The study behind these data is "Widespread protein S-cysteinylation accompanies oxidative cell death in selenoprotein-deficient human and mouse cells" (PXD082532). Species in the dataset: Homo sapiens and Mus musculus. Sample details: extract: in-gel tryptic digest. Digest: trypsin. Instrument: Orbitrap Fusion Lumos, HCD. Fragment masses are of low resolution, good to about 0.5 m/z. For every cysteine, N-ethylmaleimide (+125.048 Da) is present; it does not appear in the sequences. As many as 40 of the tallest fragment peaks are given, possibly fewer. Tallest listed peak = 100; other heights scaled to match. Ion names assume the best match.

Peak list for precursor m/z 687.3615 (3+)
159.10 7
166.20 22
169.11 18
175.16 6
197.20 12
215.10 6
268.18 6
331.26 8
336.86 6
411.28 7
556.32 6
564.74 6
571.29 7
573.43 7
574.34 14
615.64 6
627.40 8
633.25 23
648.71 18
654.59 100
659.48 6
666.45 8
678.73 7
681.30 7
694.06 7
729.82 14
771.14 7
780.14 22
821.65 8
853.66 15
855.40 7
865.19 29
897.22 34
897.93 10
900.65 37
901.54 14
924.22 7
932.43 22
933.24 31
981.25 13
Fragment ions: 175.16: y1, 331.26: y2, 166.20: y2++, 336.86: y5++, 694.06: y11++, 729.82: y12++, 780.14: y13++, 853.66: y14++, 897.22: y15++, 981.25: y17++, 654.59: y17+++, 197.20: b2, 268.18: b3, 771.14: y13-H2O++, 169.11: a2, 648.71: y17-H2O+++ or y17-NH3+++, 932.43: b9 or y16++
Best candidate: VPASM[Oxidation]TAEELTLEILDRR
Probability correct: 99%
Formula: C87H150N24O31S
Source protein: Arf-GAP with Rho-GAP domain, ANK repeat and PH domain-containing protein 1 (ARAP1, Q96P48)
Protein positions: 1193-1210
Taxon: Homo sapiens
Measured neutral mass: 2059.063 Da
Order taken from the database: E8-E13, I14-D16